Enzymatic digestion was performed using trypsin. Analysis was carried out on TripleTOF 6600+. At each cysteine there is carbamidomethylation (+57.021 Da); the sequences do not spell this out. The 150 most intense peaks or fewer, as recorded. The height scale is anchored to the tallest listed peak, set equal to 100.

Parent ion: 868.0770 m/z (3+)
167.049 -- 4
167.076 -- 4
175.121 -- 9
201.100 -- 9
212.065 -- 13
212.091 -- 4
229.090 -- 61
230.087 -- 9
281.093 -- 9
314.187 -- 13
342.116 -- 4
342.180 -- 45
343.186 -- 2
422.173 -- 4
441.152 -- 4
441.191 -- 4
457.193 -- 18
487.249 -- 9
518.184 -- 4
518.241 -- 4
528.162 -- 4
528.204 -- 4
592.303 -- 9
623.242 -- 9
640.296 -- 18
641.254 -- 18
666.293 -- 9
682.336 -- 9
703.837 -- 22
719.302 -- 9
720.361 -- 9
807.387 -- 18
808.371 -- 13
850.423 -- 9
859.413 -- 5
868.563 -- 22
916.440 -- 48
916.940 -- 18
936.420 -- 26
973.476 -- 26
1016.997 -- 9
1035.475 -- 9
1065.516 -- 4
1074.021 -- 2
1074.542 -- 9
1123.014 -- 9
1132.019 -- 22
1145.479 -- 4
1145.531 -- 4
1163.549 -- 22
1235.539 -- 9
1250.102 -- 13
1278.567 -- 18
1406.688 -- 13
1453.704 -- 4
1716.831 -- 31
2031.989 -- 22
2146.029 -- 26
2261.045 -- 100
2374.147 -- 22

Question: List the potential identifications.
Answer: NNIDNSLDPNVKDQVESQCGSLR, 99%

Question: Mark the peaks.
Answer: 175.12 -> y1; 201.10 -> a2; 212.07 -> b2-NH3; 229.09 -> b2; 314.19 -> a3; 342.18 -> b3; 343.19 -> b3 isotope; 518.24 -> y9++; 641.25 -> b6-NH3; 703.84 -> y12++; 720.36 -> y6; 807.39 -> y7; 850.42 -> y15-NH3++; 916.44 -> y16++; 916.94 -> y16++ isotope; 936.42 -> y8; 1035.48 -> y9; 1145.53 -> y10-H2O; 1163.55 -> y10; 1278.57 -> y11; 1406.69 -> y12; 1716.83 -> y15; 2031.99 -> y18; 2146.03 -> y19; 2261.05 -> y20; 2374.15 -> y21

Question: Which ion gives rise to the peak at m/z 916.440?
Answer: m/z 916.440: y16++, the last 16 residues (DPNVKDQVESQCGSLR), charge 2+.

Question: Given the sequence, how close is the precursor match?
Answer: The deviation from the calculated m/z of 868.0769 is +0.1 ppm.

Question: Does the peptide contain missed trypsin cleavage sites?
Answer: Missed sites: 1, after K12.